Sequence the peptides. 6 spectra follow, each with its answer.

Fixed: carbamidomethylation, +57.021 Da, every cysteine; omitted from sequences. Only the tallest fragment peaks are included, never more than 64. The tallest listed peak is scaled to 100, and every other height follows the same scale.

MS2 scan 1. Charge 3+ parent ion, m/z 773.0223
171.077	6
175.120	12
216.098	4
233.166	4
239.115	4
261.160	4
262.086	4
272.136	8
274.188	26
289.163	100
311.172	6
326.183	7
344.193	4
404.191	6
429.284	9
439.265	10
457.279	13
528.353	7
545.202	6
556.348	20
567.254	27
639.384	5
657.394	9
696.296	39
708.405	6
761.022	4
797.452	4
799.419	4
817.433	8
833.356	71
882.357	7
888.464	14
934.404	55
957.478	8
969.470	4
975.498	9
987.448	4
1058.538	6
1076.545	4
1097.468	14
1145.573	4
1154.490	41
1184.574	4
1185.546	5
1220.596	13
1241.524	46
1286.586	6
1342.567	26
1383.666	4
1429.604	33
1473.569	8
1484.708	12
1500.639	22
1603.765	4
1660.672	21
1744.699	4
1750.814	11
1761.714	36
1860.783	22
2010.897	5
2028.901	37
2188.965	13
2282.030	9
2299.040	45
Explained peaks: [(175.120, "y1"), (216.098, "int GGT"), (239.115, "int TH"), (262.086, "int TC"), (272.136, "y2-NH3"), (289.163, "y2"), (326.183, "b4-H2O"), (344.193, "b4"), (404.191, "y3"), (429.284, "a5"), (439.265, "b5-H2O"), (457.279, "b5"), (528.353, "a6"), (545.202, "int HEYD"), (556.348, "b6"), (567.254, "y4"), (639.384, "b7-H2O"), (657.394, "b7"), (696.296, "y5"), (799.419, "b8-H2O"), (817.433, "b8"), (833.356, "y6"), (888.464, "b9"), (934.404, "y7"), (957.478, "b10-H2O"), (975.498, "b10"), (987.448, "y17^2"), (1058.538, "b11-H2O"), (1076.545, "b11"), (1097.468, "y8"), (1145.573, "b12-H2O"), (1154.490, "y9"), (1220.596, "b13"), (1241.524, "y10"), (1342.567, "y11"), (1383.666, "b14"), (1429.604, "y12"), (1484.708, "b15"), (1500.639, "y13"), (1603.765, "b16-H2O"), (1660.672, "y14"), (1744.699, "y15-NH3"), (1750.814, "b17"), (1761.714, "y15"), (1860.783, "y16"), (2010.897, "b19-H2O"), (2028.901, "b19"), (2188.965, "y20")]
Proposed peptide: KGGTIVTCASTSGYTHEYDNR (confidence 99%)
Intensity explained: 85%
Bonds covered: 18 of 20
Residues whose order the peaks leave open: G2-T4

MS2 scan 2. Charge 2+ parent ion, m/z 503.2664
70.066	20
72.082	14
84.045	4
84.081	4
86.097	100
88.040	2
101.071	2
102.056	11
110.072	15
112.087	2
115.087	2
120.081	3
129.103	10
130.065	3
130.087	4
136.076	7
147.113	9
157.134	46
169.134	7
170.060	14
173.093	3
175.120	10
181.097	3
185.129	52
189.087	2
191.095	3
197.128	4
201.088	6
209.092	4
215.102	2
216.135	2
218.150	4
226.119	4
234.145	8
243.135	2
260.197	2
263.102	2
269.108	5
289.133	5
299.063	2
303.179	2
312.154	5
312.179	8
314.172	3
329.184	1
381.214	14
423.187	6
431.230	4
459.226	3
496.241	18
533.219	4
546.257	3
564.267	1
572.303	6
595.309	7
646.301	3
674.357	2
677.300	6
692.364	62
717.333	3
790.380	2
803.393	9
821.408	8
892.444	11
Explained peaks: [(70.066, "immonium P"), (72.082, "immonium V"), (84.045, "immonium E-H2O"), (84.081, "immonium K-NH3"), (86.097, "immonium L/I"), (88.040, "immonium D"), (102.056, "immonium E"), (120.081, "immonium F"), (129.103, "y1-H2O"), (130.087, "y1-NH3"), (147.113, "y1"), (157.134, "a2"), (169.134, "int PV-CO"), (173.093, "int AE-CO"), (185.129, "b2"), (197.128, "int PV"), (201.088, "int AE"), (215.102, "int VD"), (216.135, "y2-H2O"), (234.145, "y2"), (263.102, "int DF"), (312.154, "int PVD"), (314.172, "b3"), (381.214, "y3"), (459.226, "int PVDF"), (496.241, "y4"), (546.257, "int PVDFS"), (595.309, "y5"), (674.357, "y6-H2O"), (692.364, "y6"), (803.393, "y7-H2O"), (821.408, "y7"), (892.444, "y8")]
Proposed peptide: LAEPVDFSK (confidence 99%)
Intensity explained: 77%
Bonds covered: 8 of 8
Residues whose order the peaks leave open: none

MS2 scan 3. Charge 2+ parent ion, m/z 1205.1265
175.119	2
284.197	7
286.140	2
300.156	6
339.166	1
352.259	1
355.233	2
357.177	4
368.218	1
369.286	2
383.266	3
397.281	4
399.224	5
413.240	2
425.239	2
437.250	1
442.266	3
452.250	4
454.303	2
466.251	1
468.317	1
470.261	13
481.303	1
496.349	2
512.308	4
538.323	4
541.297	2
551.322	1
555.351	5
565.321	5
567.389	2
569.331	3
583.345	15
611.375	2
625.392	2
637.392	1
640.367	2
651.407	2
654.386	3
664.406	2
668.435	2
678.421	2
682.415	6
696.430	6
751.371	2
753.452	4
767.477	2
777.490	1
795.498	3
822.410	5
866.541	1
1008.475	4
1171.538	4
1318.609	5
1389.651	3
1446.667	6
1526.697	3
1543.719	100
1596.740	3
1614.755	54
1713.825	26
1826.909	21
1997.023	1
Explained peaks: [(175.119, "y1"), (284.197, "int LGI"), (286.140, "int DLG"), (300.156, "b3"), (357.177, "int ADLG"), (383.266, "int GILV"), (397.281, "int LGIL"), (399.224, "int DLGI"), (413.240, "b4"), (437.250, "y3"), (442.266, "a5"), (452.250, "b5-H2O"), (470.261, "b5"), (555.351, "a6"), (583.345, "b6"), (668.435, "a7"), (678.421, "b7-H2O"), (696.430, "b7"), (751.371, "y6"), (777.490, "b8-H2O"), (795.498, "b8"), (822.410, "y7"), (866.541, "b9"), (1008.475, "y9"), (1171.538, "y10"), (1318.609, "y11"), (1389.651, "y12"), (1446.667, "y13"), (1526.697, "y14-NH3"), (1543.719, "y14"), (1596.740, "y15-H2O"), (1614.755, "y15"), (1713.825, "y16"), (1826.909, "y17"), (1997.023, "y19")]
Proposed peptide: LADLGILVAPGAFYGEAGEQYVR (confidence 99%)
Intensity explained: 84%
Bonds covered: 16 of 22
Residues whose order the peaks leave open: L1-D3, G15-E16, G18-Q20, Y21-V22

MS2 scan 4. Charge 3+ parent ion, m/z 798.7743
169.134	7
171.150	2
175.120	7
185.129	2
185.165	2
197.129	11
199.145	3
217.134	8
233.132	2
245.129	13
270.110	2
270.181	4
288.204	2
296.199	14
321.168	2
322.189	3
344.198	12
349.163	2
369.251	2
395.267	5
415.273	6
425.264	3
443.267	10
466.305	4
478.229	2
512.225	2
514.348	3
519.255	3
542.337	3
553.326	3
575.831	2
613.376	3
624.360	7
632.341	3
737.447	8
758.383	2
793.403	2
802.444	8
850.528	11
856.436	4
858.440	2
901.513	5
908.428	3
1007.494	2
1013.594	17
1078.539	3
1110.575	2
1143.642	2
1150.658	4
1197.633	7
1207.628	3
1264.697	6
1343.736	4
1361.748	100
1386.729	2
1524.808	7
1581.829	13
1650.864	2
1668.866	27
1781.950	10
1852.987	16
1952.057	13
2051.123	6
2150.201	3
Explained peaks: [(169.134, "int PV-CO"), (171.150, "int VV-CO"), (175.120, "y1"), (185.129, "int AI"), (197.129, "int PV"), (199.145, "int VV"), (217.134, "a2"), (245.129, "b2"), (270.181, "int VVA"), (288.204, "y2"), (296.199, "int PVV"), (344.198, "b3"), (349.163, "int PGGH"), (369.251, "int VVVA"), (395.267, "int PVVV"), (415.273, "a4"), (425.264, "y3"), (443.267, "b4"), (466.305, "int PVVVA"), (512.225, "int PGGHY"), (542.337, "b5"), (553.326, "y4"), (575.831, "y9^2"), (613.376, "b6"), (624.360, "y5"), (737.447, "y6"), (850.528, "y7"), (1013.594, "y8"), (1150.658, "y9"), (1264.697, "y11"), (1361.748, "y12"), (1524.808, "y13"), (1581.829, "y14"), (1650.864, "y15-H2O"), (1668.866, "y15"), (1781.950, "y16"), (1852.987, "y17"), (1952.057, "y18"), (2051.123, "y19"), (2150.201, "y20")]
Proposed peptide: FPVVVAISGYPGGHYLLAQHLR (confidence 99%)
Intensity explained: 84%
Bonds covered: 19 of 21
Residues whose order the peaks leave open: F1-P2

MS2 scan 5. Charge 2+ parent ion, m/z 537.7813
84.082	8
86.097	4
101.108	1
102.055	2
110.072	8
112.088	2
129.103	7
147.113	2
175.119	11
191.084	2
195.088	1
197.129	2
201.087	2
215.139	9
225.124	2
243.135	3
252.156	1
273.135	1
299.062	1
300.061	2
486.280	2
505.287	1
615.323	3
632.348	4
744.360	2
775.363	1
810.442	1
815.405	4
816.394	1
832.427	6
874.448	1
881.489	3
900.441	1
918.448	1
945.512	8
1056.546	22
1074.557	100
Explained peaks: [(86.097, "immonium L/I"), (102.055, "a1"), (112.088, "immonium R-NH3"), (175.119, "y1"), (215.139, "a2"), (225.124, "b2-H2O"), (243.135, "b2"), (252.156, "y4^2"), (486.280, "y4-NH3"), (615.323, "y5-NH3"), (632.348, "y5"), (744.360, "y6-NH3"), (815.405, "y7-NH3"), (832.427, "y7"), (900.441, "b8"), (945.512, "y8"), (1074.557, "prec")]
Proposed peptide: ELAEEATRR (confidence 99%)
Intensity explained: 70%
Bonds covered: 5 of 8
Residues whose order the peaks leave open: A3-E4, A6-R8

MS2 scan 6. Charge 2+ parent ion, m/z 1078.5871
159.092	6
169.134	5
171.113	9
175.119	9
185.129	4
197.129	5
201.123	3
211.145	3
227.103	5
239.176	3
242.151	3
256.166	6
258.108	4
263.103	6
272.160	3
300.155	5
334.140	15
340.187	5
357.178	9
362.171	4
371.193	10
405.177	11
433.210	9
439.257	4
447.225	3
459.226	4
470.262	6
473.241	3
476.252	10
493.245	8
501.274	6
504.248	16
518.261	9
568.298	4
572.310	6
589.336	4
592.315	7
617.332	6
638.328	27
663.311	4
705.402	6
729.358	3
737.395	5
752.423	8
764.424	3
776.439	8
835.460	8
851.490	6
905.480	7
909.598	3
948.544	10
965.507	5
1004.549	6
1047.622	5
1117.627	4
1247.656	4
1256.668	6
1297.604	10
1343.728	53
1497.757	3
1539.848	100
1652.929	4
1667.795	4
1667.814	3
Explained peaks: [(169.134, "int PV-CO"), (171.113, "b2"), (185.129, "int AL"), (197.129, "int PV"), (211.145, "int LP"), (227.103, "int PE"), (263.103, "int FD"), (300.155, "int DAL"), (334.140, "int FDA"), (340.187, "int PEL"), (362.171, "int VFD"), (433.210, "b4"), (439.257, "int VPEL"), (447.225, "int FDAL"), (476.252, "a5"), (493.245, "y5"), (504.248, "b5"), (568.298, "int PELVE"), (589.336, "a6"), (592.315, "y6"), (617.332, "b6"), (705.402, "y7"), (776.439, "y8"), (905.480, "y9"), (1004.549, "y10"), (1117.627, "y11"), (1343.728, "y13"), (1539.848, "y15"), (1652.929, "y16")]
Proposed peptide: AVFDALPVPELVEALVGGMTK (confidence 99%)
Intensity explained: 60%
Bonds covered: 12 of 20
Residues whose order the peaks leave open: A1-V2, F3-D4, P7-V8, P9-E10, G17-K21

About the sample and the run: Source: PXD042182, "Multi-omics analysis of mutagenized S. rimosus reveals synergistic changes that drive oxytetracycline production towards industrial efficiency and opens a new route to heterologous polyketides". The sample material stems from Streptomyces rimosus subsp. rimosus. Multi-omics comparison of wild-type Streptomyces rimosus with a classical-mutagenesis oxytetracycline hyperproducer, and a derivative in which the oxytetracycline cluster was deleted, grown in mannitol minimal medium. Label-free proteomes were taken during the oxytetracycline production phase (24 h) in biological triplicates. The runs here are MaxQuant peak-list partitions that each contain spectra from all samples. Cleavage enzyme: trypsin. The mass spectrometer was Q Exactive HF. Charge deconvolution was applied to those fragments whose charge was readable.